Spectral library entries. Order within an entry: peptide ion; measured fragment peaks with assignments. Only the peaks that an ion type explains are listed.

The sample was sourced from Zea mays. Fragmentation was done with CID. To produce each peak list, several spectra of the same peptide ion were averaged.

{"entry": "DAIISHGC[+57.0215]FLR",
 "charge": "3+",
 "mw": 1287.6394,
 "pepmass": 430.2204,
 "ms2": {"395.184": [22, "y6 2+"], "435.266": [5, "y3"], "442.146": [2, "internal-SHGC[+57.0215]"], "500.266": [6, "b5"], "551.791": [5, "y9 2+"], "578.268": [7, "y4-NH3"], "595.294": [13, "y4"], "635.296": [3, "y5-NH3"], "652.315": [100, "y5"], "772.346": [11, "y6-NH3"], "789.365": [26, "y6"], "859.374": [10, "y7-NH3"], "860.390": [2, "y7-NH3 M+1"], "876.401": [40, "y7"], "989.485": [6, "y8"]}}
Estimated confidence: 99%

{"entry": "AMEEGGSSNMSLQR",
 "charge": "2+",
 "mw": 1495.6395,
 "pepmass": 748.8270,
 "ms2": {"303.168": [17, "y2"], "332.121": [25, "b3"], "416.257": [14, "y3"], "461.164": [33, "b4"], "503.284": [36, "y4"], "518.182": [19, "b5"], "575.203": [15, "b6"], "583.256": [17, "y11 2+"], "634.322": [29, "y5"], "638.771": [18, "y12-H2O 2+"], "647.778": [37, "y12 2+"], "713.300": [15, "y13 2+"], "739.816": [22, "parent-H2O 2+"], "740.307": [31, "parent-NH3 2+"], "835.393": [53, "y7"], "922.431": [32, "y8"], "979.447": [46, "y9"], "994.350": [15, "b10"], "1036.469": [100, "y10"], "1165.514": [50, "y11"], "1294.554": [19, "y12"]}}
Estimated confidence: 99%

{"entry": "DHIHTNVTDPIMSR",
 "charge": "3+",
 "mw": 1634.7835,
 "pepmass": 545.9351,
 "ms2": {"253.087": [7, "b2"], "302.161": [10, "y5 2+"], "350.656": [5, "b6-H2O 2+"], "351.152": [5, "b6-NH3 2+"], "359.661": [17, "b6 2+"], "366.169": [7, "b3"], "393.184": [18, "y3"], "409.195": [12, "b7 2+"], "450.711": [9, "b8-H2O 2+"], "459.717": [6, "b8 2+"], "475.234": [4, "a4"], "503.228": [10, "b4"], "506.267": [17, "y4"], "508.226": [10, "b9-H2O 2+"], "517.230": [18, "b9 2+"], "539.923": [5, "parent-H2O 3+"], "586.265": [6, "b5-H2O"], "586.295": [5, "y5-NH3"], "603.319": [100, "y5"], "604.276": [8, "b5"], "700.308": [9, "b6-H2O"], "817.383": [12, "b7"], "819.391": [40, "y7"], "900.424": [5, "b8-H2O"], "1032.502": [3, "y9"], "1033.458": [12, "b9"]}}
Estimated confidence: 99%

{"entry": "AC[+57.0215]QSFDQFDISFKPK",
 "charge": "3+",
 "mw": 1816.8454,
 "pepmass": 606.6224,
 "ms2": {"244.159": [16, "y2"], "289.092": [14, "internal-C[+57.0215]Q"], "360.133": [18, "b3"], "372.257": [20, "y3"], "447.161": [14, "b4"], "519.318": [22, "y4"], "576.216": [25, "b5-H2O"], "582.934": [24, "y14 3+"], "594.225": [15, "b5"], "612.807": [18, "y10 2+"], "686.338": [22, "y11 2+"], "692.218": [14, "b6-NH3"], "709.244": [27, "b6"], "719.434": [57, "y6"], "721.344": [15, "y12-NH3 2+"], "729.853": [44, "y12 2+"], "730.353": [47, "y12 2+ M+1"], "785.375": [49, "y13-NH3 2+"], "793.878": [32, "y13 2+"], "834.464": [100, "y7"], "837.308": [20, "b7"], "981.524": [60, "y8"]}}
Estimated confidence: 99%